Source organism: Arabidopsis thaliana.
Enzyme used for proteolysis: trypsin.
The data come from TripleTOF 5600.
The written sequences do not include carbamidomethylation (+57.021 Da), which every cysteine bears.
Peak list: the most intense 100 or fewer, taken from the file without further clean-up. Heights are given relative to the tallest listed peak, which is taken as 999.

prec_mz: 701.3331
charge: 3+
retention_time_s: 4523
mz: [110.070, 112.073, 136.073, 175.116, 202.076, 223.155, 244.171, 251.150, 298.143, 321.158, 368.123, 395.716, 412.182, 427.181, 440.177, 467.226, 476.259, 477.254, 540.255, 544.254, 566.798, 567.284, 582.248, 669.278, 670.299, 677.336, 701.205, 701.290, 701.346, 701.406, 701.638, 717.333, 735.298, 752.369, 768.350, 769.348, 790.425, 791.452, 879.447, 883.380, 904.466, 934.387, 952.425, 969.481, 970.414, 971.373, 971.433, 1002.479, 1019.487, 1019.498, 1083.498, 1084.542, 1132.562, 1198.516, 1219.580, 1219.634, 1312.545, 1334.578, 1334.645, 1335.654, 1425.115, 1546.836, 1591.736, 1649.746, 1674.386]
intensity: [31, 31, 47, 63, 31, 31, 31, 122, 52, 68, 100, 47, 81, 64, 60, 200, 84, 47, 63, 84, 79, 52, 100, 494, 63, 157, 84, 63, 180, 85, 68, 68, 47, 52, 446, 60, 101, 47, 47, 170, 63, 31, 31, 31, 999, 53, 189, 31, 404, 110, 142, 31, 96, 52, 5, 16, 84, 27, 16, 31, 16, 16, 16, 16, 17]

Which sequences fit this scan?
#1 HLPQSNLNDISDVSDEYR: very strong, 99%

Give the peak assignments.
110.07 -> imm. H; 136.07 -> imm. Y; 175.12 -> y1; 223.16 -> a2; 251.15 -> b2; 321.16 -> y2-NH3; 395.72 -> b7^2; 467.23 -> y3; 476.26 -> b4; 566.80 -> b10^2; 582.25 -> y4; 669.28 -> y5; 677.34 -> b6; 752.37 -> b14-NH3^2; 768.35 -> y6; 769.35 -> y6 iso1; 790.43 -> b7; 883.38 -> y7; 904.47 -> b8; 970.41 -> y8; 1002.48 -> b9-NH3; 1019.49 -> b9; 1083.50 -> y9; 1132.56 -> b10; 1198.52 -> y10; 1312.55 -> y11; 1334.65 -> b12

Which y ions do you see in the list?
y1, y3, y4, y5, y6, y7, y8, y9, y10 and y11.

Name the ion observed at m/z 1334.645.
Ion b12 is the peak at m/z 1334.645: the first 12 residues (HLPQSNLNDISD), charge 1+.